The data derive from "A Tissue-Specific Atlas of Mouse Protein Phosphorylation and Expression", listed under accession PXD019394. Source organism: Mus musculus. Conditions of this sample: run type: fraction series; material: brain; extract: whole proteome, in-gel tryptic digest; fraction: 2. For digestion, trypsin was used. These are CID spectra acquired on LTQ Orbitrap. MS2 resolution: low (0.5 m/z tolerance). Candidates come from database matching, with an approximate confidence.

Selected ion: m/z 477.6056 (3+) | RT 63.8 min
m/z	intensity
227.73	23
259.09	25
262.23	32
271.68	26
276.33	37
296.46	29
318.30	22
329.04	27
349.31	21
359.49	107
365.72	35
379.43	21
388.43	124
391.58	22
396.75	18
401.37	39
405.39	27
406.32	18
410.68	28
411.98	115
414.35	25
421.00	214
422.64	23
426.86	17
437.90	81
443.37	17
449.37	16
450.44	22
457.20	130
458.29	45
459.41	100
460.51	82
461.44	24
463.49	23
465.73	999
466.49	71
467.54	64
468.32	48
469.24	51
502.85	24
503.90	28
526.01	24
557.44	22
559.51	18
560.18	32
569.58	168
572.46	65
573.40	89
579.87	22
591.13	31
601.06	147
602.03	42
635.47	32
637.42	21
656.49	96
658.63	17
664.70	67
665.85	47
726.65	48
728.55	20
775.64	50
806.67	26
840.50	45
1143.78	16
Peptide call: FQPALVTTVDALR
Assignment confidence: high, 95%
Formula: C65H107N17O19
Error: +1.4 ppm
Matched intensity: 26%
Bond coverage: 6 of 12
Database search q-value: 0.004
From protein: Ubiquitin carboxyl-terminal hydrolase 24 (Usp24, B1AY13)
Order not shown by the fragments: F1-Q2, P3-L5, V9-D10, L12-R13
Fragment matches: y3+ +ALR (359.49) | y5+ +VD (573.40) | y7+ +TT (775.64) | y7++ (388.43) | y8++ +V (437.90) | b2+ +FQ (276.33) | b5+ +PAL (557.44) | b6+ +V (656.49) | b11+ (1143.78) | b11++ (572.46) | y11-H2O++ (569.58) | b8-H2O++ (421.00)